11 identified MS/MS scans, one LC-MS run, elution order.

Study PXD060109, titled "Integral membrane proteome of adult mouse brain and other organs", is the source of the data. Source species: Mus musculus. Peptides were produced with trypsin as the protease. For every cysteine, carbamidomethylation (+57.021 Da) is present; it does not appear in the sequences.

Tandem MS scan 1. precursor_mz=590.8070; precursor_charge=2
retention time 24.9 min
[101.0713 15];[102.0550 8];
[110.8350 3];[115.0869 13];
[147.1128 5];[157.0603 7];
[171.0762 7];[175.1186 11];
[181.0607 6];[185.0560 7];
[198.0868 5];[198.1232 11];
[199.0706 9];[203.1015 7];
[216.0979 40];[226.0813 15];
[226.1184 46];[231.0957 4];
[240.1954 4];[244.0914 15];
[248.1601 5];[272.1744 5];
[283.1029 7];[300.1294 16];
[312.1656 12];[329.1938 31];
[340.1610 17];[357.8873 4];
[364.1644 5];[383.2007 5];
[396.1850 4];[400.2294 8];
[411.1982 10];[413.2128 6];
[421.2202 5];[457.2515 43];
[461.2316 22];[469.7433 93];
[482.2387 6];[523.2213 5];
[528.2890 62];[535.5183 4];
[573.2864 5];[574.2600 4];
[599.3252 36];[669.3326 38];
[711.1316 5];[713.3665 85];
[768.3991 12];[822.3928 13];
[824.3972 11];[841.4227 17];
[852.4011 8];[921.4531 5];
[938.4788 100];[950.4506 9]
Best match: NGQLVPSHSNK (confidence 90%)
Calculated monoisotopic mass: 1179.5996 Da | Cleavages seen: 4 of 10 | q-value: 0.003 | Order not shown by the fragments: N1-Q3, P6-N10
Annotated peaks:
mz,ion
101.0713,imm Q
147.1128,y1
283.1029,b3-17
300.1294,b3
396.1850,b4-17
413.2128,b4
669.3326,y6
768.3991,y7
Likely also present: NEPQNAAGAPGR, 2+, precursor 591.29. Ions: y1 175.1186, b2 244.0914, y3 329.1938, y4 400.2294, y5 457.2515, y6 528.2890, y7 599.3252, y8 713.3665, y9 841.4227, y10 938.4788

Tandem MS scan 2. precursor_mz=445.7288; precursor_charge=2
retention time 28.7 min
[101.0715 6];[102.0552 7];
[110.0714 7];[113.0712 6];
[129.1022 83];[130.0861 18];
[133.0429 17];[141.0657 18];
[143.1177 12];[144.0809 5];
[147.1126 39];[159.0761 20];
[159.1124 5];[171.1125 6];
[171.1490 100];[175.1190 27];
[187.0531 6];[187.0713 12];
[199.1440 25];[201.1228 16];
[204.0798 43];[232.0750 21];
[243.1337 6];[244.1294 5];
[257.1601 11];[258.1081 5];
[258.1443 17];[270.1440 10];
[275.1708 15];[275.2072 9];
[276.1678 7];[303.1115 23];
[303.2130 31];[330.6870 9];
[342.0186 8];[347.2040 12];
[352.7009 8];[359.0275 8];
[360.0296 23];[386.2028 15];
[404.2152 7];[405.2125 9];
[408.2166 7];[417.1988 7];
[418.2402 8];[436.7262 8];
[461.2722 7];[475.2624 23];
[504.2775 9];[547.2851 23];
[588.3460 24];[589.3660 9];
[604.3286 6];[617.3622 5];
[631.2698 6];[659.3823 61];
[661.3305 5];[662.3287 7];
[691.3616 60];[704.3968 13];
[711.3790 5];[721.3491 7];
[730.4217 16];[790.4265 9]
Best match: CAALQATR (confidence 99%)
Calculated monoisotopic mass: 889.4440 Da | Cleavages seen: 7 of 7 | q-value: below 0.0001 | From protein: C-type lectin domain family 14 member A (Clec14a, Q8VCP9) | Order not shown by the fragments: none
Annotated peaks:
mz,ion
101.0715,imm Q
133.0429,a1
175.1190,y1
204.0798,a2
232.0750,b2
276.1678,y2
303.1115,b3
347.2040,y3
436.7262,p-18^2
475.2624,y4
588.3460,y5
659.3823,y6
730.4217,y7
Likely also present: VVSSIEQK, 2+, precursor 445.25. Ions: y1 147.1126, b2 199.1440, y2 275.1708, y3 404.2152, y5 604.3286, y6 691.3616, y7 790.4265

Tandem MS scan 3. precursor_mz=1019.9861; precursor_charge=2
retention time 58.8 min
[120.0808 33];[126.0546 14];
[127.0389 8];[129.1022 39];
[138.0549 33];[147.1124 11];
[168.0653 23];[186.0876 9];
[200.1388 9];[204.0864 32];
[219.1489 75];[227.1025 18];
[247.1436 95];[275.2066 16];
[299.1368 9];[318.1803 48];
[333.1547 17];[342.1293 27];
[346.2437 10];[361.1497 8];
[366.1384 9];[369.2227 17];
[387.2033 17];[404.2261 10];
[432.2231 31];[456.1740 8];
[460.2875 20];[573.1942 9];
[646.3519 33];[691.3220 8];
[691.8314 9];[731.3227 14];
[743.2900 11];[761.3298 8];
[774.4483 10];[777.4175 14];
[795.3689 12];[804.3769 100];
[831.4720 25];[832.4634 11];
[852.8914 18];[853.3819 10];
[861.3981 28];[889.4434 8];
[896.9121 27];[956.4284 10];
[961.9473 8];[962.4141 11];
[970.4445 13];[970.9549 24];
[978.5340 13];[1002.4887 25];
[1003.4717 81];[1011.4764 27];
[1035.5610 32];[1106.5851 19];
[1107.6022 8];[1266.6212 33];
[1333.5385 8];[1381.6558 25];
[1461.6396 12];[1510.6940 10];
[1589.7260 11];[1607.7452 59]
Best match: VFANPEDCAGFGKGENAKK (confidence 99%)
Calculated monoisotopic mass: 2037.9578 Da | Cleavages seen: 17 of 18 | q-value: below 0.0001 | From protein: Microsomal glutathione S-transferase 1 (Mgst1, Q91VS7) | Order not shown by the fragments: G14-E15
Annotated peaks:
mz,ion
120.0808,imm F
129.1022,y1-18
147.1124,y1
186.0876,int. AN
200.1388,int. AK
219.1489,a2
227.1025,int. PE
247.1436,b2
275.2066,y2
318.1803,b3
333.1547,int. FAN
342.1293,int. PED
346.2437,y3
404.2261,a4
432.2231,b4
456.1740,int. NPED
460.2875,y4
573.1942,int. PEDCA
646.3519,y6
691.3220,y13^2
774.4483,y7
795.3689,y15-18^2
804.3769,y15^2
831.4720,y8
852.8914,y16-17^2
861.3981,y16^2
896.9121,y17^2
970.4445,y18^2
970.9549,y18^2+i
978.5340,y9
1011.4764,p-17^2
1035.5610,y10
1106.5851,y11
1266.6212,y12
1381.6558,y13
1510.6940,y14
1589.7260,y15-18
1607.7452,y15

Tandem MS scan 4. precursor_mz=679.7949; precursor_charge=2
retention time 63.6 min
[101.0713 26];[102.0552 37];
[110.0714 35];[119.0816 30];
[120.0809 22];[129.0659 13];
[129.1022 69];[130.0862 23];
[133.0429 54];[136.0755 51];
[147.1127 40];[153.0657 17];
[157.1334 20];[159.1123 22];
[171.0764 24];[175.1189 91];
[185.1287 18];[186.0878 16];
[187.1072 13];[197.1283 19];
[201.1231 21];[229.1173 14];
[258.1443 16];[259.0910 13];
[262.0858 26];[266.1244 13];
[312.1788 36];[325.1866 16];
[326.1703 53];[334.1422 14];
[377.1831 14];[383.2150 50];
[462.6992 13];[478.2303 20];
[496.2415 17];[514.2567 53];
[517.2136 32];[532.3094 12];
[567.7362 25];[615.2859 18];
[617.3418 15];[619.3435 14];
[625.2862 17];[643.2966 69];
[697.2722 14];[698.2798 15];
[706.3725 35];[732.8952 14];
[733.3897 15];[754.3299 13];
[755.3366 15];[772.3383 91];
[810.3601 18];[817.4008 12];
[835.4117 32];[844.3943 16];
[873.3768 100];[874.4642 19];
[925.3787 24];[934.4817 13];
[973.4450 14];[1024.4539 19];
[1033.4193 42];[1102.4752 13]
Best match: [-17.0265]-QLTCTEEMAHR (confidence 99%)
Calculated monoisotopic mass: 1357.5755 Da | Cleavages seen: 9 of 10 | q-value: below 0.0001 | From protein: Na(+)/H(+) exchange regulatory cofactor NHE-RF2 (Nherf2, Q9JHL1) | Order not shown by the fragments: Q1-L2
Annotated peaks:
mz,ion
101.0713,imm Q
102.0552,imm E
110.0714,imm H
133.0429,imm C(cam)
175.1189,y1
197.1283,a2
259.0910,int. EE
262.0858,int. TC
312.1788,y2
326.1703,b3
383.2150,y3
496.2415,y4-18
514.2567,y4
517.2136,y8^2
567.7362,y9^2
625.2862,y5-18
643.2966,y5
698.2798,b6-18
754.3299,y6-18
772.3383,y6
873.3768,y7
1033.4193,y8
Likely also present: GHAYSVTGAEEVESSGSLQK, 3+, precursor 679.32. Ions: y1 147.1127, b3 266.1244, y5 532.3094, b6 615.2859, y6 619.3435, y7 706.3725, y8 835.4117, b9 844.3943, y9 934.4817, b11 1102.4752

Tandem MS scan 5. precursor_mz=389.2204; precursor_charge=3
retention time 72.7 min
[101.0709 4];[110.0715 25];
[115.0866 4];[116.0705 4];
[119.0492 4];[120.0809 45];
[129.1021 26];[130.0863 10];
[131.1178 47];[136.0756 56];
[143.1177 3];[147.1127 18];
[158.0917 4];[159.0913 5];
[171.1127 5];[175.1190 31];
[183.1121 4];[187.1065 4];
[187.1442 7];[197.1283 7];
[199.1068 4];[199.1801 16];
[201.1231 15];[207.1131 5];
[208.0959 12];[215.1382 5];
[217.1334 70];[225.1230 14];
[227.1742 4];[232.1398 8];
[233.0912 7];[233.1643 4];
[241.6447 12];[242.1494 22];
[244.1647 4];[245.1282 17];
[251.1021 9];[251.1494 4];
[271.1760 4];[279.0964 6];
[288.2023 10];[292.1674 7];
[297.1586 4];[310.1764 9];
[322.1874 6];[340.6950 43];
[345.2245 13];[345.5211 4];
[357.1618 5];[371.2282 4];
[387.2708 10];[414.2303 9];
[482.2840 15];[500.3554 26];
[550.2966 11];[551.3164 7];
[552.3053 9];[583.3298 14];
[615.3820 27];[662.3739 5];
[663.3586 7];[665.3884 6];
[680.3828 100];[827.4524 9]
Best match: LQPFPTHIGR (confidence 99%)
Calculated monoisotopic mass: 1164.6404 Da | Cleavages seen: 8 of 9 | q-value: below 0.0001 | From protein: ARF GTPase-activating protein GIT2 (Git2, Q9JLQ2) | Order not shown by the fragments: L1-Q2
Annotated peaks:
mz,ion
101.0709,imm Q
110.0715,imm H
120.0809,imm F
143.1177,int. IG-28
158.0917,y1-17
171.1127,int. IG
175.1190,y1
199.1068,int. PT
217.1334,int. PF-28
225.1230,b2-17
232.1398,y2
241.6447,y4^2
242.1494,b2
245.1282,int. PF
251.1494,int. HI
292.1674,y5^2
340.6950,y6^2
345.2245,y3
414.2303,y7^2
482.2840,y4
583.3298,b5
662.3739,y6-18
663.3586,y6-17
680.3828,y6
827.4524,y7

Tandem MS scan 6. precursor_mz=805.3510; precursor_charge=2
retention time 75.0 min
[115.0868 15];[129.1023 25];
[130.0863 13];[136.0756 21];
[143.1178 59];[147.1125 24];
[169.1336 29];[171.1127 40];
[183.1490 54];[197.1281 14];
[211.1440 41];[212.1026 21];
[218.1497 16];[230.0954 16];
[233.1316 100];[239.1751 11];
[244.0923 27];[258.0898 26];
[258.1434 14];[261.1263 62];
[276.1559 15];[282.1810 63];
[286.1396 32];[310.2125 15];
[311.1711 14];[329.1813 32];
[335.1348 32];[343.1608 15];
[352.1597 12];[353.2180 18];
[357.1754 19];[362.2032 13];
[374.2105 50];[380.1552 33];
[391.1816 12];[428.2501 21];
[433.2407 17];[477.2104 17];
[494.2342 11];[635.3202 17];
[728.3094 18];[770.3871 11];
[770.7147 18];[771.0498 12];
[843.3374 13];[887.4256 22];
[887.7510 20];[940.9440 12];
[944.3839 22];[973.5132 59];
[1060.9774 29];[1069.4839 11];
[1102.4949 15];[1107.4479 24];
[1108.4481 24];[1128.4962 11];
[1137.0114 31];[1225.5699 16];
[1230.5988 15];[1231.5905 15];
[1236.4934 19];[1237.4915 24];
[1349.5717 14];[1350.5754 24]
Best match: M[+15.9949]LLEYTDSSYDEK (confidence 99%)
Calculated monoisotopic mass: 1608.6865 Da | Cleavages seen: 9 of 12 | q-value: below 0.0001 | From protein: Glutathione S-transferase Mu 1 (Gstm1, P10649) | Order not shown by the fragments: M1-L2, S8-Y10
Annotated peaks:
mz,ion
129.1023,y1-18
130.0863,y1-17
136.0756,imm Y
147.1125,y1
197.1281,b2-64
233.1316,a2
258.1434,y2-18
261.1263,b2
276.1559,y2
310.2125,b3-64
374.2105,b3
391.1816,y3
728.3094,y6
843.3374,y7
944.3839,y8
1107.4479,y9
1108.4481,y9+i
1236.4934,y10
1237.4915,y10+i
1349.5717,y11

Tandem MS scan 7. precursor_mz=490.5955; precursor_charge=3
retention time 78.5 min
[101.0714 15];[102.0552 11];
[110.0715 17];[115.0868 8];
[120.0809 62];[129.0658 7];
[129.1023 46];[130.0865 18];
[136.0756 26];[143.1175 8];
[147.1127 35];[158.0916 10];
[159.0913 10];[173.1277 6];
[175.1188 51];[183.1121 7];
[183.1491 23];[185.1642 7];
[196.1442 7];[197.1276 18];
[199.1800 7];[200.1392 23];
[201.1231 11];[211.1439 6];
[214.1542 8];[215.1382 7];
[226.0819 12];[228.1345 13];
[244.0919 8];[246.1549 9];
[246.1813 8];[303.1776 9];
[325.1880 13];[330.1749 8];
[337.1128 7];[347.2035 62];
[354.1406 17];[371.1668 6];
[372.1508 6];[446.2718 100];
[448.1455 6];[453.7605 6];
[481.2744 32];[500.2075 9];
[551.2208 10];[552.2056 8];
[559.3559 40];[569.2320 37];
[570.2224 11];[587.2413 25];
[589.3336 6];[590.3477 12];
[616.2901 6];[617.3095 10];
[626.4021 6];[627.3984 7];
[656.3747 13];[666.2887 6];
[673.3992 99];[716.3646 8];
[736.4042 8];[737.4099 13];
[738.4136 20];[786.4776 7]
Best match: ENQQSPINIVTAR (confidence 99%)
Calculated monoisotopic mass: 1468.7634 Da | Cleavages seen: 11 of 12 | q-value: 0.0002 | Order not shown by the fragments: E1-N2
Annotated peaks:
mz,ion
101.0714,imm Q
102.0552,a1
158.0916,y1-17
173.1277,int. VT-28
175.1188,y1
183.1121,int. VT-18
183.1491,int. PI-28
200.1392,int. IN-28
201.1231,int. VT
211.1439,int. PI
226.0819,b2-18
228.1345,int. IN
244.0919,b2
246.1549,y2
325.1880,int. PIN
330.1749,y3-17
347.2035,y3
354.1406,b3-18
371.1668,int. NQQ
372.1508,b3
446.2718,y4
500.2075,b4
559.3559,y5
569.2320,b5-18
587.2413,b5
656.3747,y6-17
666.2887,b6-18
673.3992,y6
786.4776,y7

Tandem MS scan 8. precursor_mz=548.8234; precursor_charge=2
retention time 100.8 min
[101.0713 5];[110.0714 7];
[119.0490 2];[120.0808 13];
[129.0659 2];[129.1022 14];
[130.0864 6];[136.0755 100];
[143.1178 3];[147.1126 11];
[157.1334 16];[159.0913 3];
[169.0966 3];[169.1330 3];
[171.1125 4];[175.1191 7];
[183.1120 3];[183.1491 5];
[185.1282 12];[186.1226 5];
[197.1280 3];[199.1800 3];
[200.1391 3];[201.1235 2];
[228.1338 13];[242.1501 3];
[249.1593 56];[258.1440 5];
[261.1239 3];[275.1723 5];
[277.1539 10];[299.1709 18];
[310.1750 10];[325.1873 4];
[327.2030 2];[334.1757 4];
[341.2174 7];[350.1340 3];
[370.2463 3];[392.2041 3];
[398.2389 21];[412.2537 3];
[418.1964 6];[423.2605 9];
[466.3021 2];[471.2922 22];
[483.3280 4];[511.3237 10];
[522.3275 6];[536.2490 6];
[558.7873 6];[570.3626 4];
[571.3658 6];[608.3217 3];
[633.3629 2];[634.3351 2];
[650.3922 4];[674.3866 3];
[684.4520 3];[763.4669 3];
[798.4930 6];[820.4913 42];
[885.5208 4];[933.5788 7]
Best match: YLGLQVIYK (confidence 99%)
Calculated monoisotopic mass: 1095.6328 Da | Cleavages seen: 8 of 8 | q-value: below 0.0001 | From protein: Solute carrier organic anion transporter family member 2A1 (Slco2a1, Q9EPT5) | Order not shown by the fragments: none
Annotated peaks:
mz,ion
101.0713,imm Q
129.1022,y1-18
130.0864,y1-17
136.0755,imm Y
143.1178,int. LG-28
147.1126,y1
171.1125,int. LG
200.1391,int. QV-28
228.1338,int. QV
242.1501,int. LQ
249.1593,a2
277.1539,b2
299.1709,int. GLQ
310.1750,y2
334.1757,b3
341.2174,int. LQV
398.2389,int. GLQV
412.2537,int. LGLQ
423.2605,y3
522.3275,y4
633.3629,y5-17
650.3922,y5
674.3866,b6
763.4669,y6
820.4913,y7
933.5788,y8

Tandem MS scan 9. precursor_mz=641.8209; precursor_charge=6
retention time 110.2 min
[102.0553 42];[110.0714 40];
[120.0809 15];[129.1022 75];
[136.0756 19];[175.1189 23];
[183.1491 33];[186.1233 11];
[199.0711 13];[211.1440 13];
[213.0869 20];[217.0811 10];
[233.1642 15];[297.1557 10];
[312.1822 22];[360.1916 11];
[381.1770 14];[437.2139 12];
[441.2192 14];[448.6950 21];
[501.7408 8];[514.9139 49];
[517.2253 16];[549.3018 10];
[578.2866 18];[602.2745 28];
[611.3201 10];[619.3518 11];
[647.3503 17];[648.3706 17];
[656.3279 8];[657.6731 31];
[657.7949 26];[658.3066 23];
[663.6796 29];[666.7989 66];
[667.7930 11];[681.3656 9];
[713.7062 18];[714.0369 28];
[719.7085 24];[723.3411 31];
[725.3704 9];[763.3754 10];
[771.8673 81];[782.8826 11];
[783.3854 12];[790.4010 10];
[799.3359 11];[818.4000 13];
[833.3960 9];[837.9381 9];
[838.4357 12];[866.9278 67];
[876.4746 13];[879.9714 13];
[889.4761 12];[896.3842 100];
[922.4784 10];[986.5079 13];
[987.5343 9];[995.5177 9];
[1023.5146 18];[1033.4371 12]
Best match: EGKPVYISLPHFLHASPDVSEPIEGLHPNEDEHR (confidence 90%)
Calculated monoisotopic mass: 3844.8809 Da | Cleavages seen: 11 of 33 | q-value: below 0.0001 | From protein: Platelet glycoprotein 4 (Cd36, Q08857) | Order not shown by the fragments: E1-P17, V19-E21, G25-L26, N29-D31, E32-H33
Annotated peaks:
mz,ion
102.0553,a1
110.0714,imm H
120.0809,imm F
136.0756,imm Y
175.1189,y1
183.1491,int. LP-28
186.1233,int. GK
199.0711,int. SE-18
211.1440,int. LP
213.0869,int. PD
217.0811,int. SE
297.1557,b3-18
360.1916,int. PVY
437.2139,int. EGLH
441.2192,y3
448.6950,y7^2
514.9139,y13^3
517.2253,y8^2
602.2745,y10^2
647.3503,int. PIEGLH
657.7949,y11-18^2
658.3066,y17^3
663.6796,b18^3
666.7989,y11^2
723.3411,y12^2
771.8673,y13^2
799.3359,y6
879.9714,b16-18^2
896.3842,y7
986.5079,b18-17^2
1033.4371,y8

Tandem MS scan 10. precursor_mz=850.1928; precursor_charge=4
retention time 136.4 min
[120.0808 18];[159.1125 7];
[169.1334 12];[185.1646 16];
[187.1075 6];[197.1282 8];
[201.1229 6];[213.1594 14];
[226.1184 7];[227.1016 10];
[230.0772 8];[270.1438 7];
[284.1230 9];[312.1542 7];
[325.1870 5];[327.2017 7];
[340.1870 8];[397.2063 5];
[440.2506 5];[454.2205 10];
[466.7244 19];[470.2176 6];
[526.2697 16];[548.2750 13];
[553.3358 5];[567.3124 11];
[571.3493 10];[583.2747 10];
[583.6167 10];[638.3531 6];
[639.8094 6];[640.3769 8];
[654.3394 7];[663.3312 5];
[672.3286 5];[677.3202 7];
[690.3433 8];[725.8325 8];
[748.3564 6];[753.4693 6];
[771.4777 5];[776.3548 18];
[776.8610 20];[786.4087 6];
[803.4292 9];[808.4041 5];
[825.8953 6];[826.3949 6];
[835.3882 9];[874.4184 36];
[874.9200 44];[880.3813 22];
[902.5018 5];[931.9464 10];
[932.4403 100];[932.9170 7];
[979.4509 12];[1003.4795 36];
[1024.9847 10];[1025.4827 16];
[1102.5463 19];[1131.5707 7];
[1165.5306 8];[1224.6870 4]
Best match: VSTLGISLPQVELASFGEAGPEIVAPSAEGTAGSR (confidence 90%)
Calculated monoisotopic mass: 3396.7413 Da | Cleavages seen: 10 of 34 | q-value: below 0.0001 | From protein: Periaxin (Prx, O55103) | Order not shown by the fragments: V1-S2, T3-I6, S7-E12, L13-I23, G30-R35
Annotated peaks:
mz,ion
120.0808,imm F
159.1125,a2
187.1075,b2
226.1184,int. AGP
270.1438,b3-18
284.1230,int. GPE
325.1870,int. PQV
340.1870,int. PEI
397.2063,int. GPEI
440.2506,b5-18
466.7244,y10^2
548.2750,y6
553.3358,b6-18
567.3124,int. PQVEL
571.3493,b6
638.3531,int. PQVELA
677.3202,y7
748.3564,y8
835.3882,y9
932.4403,y10
1003.4795,y11
1102.5463,y12
1224.6870,b12

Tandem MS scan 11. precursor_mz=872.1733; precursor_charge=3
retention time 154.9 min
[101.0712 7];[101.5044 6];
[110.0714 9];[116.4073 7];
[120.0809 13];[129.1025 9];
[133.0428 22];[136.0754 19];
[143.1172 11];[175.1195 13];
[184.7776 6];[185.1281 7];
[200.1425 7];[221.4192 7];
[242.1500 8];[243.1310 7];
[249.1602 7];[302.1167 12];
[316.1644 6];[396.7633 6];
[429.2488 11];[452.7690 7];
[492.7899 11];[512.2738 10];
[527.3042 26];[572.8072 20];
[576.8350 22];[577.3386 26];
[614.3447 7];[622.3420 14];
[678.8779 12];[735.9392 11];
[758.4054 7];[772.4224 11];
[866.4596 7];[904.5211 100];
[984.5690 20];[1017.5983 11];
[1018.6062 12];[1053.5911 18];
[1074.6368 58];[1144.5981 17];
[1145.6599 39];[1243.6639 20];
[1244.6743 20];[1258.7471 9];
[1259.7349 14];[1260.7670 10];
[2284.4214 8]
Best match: LPYVALDVICVLLAGLPFAILTSR (confidence 90%)
Calculated monoisotopic mass: 2613.4968 Da | Cleavages seen: 10 of 23 | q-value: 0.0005 | From protein: Phospholipid phosphatase 1 (Plpp1, Q61469) | Order not shown by the fragments: L1-D7, V8-I9, P17-S23
Annotated peaks:
mz,ion
120.0809,imm F
133.0428,imm C(cam)
136.0754,imm Y
175.1195,y1
185.1281,int. AL
242.1500,int. LAG
316.1644,int. PFA
429.2488,int. LPFA
452.7690,y8^2
772.4224,b7
904.5211,y8
984.5690,b9
1017.5983,y9
1018.6062,y9+i
1074.6368,y10
1144.5981,b10
1145.6599,y11
1243.6639,b11
1244.6743,b11+i
1258.7471,y12